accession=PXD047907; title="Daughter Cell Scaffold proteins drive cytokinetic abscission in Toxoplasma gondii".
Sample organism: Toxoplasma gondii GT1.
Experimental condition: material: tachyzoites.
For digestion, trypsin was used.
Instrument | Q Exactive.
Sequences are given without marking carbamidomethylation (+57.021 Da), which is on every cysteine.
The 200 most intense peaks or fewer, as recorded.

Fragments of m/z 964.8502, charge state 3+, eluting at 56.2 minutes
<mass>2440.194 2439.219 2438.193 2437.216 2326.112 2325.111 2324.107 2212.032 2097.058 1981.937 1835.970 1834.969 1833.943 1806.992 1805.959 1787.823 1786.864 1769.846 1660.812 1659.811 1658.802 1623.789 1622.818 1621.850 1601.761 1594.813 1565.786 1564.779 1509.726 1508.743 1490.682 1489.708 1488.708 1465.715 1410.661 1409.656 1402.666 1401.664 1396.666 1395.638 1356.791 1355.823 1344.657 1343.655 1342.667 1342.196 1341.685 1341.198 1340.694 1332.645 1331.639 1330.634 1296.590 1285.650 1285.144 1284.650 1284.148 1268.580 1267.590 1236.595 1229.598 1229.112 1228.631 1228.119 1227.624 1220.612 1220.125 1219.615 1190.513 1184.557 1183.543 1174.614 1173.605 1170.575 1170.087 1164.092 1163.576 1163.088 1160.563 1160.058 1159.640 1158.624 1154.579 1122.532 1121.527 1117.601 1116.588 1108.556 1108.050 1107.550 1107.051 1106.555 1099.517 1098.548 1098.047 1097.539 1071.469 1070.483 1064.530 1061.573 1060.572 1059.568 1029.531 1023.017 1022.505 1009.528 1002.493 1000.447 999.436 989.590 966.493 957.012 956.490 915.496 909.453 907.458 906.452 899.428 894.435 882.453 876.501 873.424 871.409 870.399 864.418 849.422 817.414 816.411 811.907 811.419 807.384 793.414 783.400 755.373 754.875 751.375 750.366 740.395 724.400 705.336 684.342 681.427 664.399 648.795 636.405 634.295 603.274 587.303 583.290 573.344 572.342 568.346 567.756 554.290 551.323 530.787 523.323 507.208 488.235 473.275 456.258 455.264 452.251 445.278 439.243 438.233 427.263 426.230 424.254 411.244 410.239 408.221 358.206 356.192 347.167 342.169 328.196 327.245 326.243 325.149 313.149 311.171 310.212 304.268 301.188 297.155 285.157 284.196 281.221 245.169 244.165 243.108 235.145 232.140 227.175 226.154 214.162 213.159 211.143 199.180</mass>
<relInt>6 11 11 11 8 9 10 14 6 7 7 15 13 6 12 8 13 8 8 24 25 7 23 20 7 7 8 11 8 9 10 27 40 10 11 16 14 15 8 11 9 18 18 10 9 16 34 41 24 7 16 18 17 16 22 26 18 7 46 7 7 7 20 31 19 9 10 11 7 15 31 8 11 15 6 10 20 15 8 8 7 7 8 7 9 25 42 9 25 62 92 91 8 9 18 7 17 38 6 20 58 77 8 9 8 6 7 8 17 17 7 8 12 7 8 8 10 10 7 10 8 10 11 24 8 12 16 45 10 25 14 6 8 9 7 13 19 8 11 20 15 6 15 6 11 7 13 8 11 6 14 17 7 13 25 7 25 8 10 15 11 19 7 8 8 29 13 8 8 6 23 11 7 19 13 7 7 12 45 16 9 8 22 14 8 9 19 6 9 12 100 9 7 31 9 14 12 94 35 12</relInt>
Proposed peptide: LGNAVLLPAGSLQGLSAFLAEGETHVDGR
Assignment confidence: 0.99
Competing matches: nothing close
Elemental formula: C127H206N36O41; Mass error: +5.1 ppm; Share of listed intensity explained: 34%; Bond coverage: 20 of 28; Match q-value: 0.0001; Source protein: tRNA(Phe) 7-[(3-amino-3-carboxypropyl)-4-demethylwyosine(37)-N(4)]-methyltransferase (TGGT1_234490, S7UVU6); Protein positions: 1122-1150; Taxon: Toxoplasma gondii
Peak labels: 1107.051 y22(2+)+i, 1106.555 y22(2+), 1107.550 y22(2+)+2i, 326.243 internal-VLL, 1488.708 y14, 1070.483 y10, 1183.543 y11, 232.140 y2, 438.233 b5-NH3, 1489.708 y14+i, 1108.050 y22(2+)+3i, 551.323 b6-NH3, 1658.802 y16, 1659.811 y16+i, 870.399 y8, 455.264 b5, 356.192 b4, 285.157 b3, 1330.634 y12, 1098.047 y22-NH3(2+), 999.436 y9, 568.346 b6, 1331.639 y12+i, 684.342 y6, 1184.557 y11+i, 1401.664 y13, 1163.088 y23(2+), 664.399 b7-NH3, 1402.666 y13+i, 347.167 y3, 554.290 internal-PAGSLQ, 427.263 a5, 1786.864 y17, 327.245 internal-VLL+i, 583.290 y5, 871.409 y8+i, 1219.615 y24(2+), 1220.125 y24(2+)+i, 313.149 internal-PAGS, 1098.548 y22-NH3(2+)+i, 243.108 internal-GNA, 426.230 internal-PAGSL, 1000.447 y9+i, 1660.812 y16+2i, 1769.846 y17-NH3, 1022.505 y20(2+), 1154.579 y23-NH3(2+), 1332.645 y12+2i, 1097.539 y22-H2O(2+), 328.196 a4, 1601.761 y15, 2097.058 y21-H2O, 681.427 b7, 284.196 internal-AVL